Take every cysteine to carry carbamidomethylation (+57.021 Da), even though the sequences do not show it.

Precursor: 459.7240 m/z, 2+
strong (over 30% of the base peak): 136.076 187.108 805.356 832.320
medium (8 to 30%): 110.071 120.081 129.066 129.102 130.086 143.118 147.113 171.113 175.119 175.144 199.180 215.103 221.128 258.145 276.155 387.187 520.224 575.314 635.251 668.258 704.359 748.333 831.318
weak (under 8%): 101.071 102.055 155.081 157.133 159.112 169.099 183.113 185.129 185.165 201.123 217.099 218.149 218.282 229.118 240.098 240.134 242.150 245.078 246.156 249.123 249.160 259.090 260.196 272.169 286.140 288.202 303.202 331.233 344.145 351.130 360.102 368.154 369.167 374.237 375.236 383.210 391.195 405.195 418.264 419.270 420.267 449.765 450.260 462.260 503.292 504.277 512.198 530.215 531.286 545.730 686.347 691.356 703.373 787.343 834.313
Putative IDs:
* IGLDDEEK: 99%
Precursor mass error: -0.8 ppm | From protein: Unconventional myosin-VI (Myo6, Q64331) | Protein positions: 327-334 | Organism: Mus musculus | Precursor neutral mass: 917.433 Da | Order not fixed by the main ion series: none
What each peak is: y1 +K 147.113 | y2 +E 276.155 | y3 +E 405.195 | y4 +D 520.224 | y5 +D 635.251 | y6 +L 748.333 | y7 +G 805.356 | b2 +IG 171.113 | y1-H2O 129.102 | y1-NH3 130.086 | y2-H2O 258.145 | y3-H2O 387.187 | y7-H2O 787.343 | a2 143.118 | GLD internal 286.140 | LDD internal 344.145 | DDE internal 360.102 | immonium E 102.055

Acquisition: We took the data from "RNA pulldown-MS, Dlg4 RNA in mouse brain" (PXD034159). Sample from Mus musculus. Enzyme used for proteolysis: trypsin. Instrument: Q Exactive HF.